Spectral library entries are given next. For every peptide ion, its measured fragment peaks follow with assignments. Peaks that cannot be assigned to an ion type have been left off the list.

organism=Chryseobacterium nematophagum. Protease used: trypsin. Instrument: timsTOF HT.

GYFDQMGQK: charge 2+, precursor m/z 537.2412
853.385=100.00% [y7]
706.322=72.02% [y6]
591.285=37.53% [y5]
688.297=28.66% [y6-H2O]
332.191=18.41% [y3]
574.265=17.62% [y5-NH3]
463.233=15.68% [y4]
314.181=12.58% [y3-H2O]
432.155=11.61% [internal-DQMG]
427.192=10.64% [y7++]
ID confidence: very strong, 99%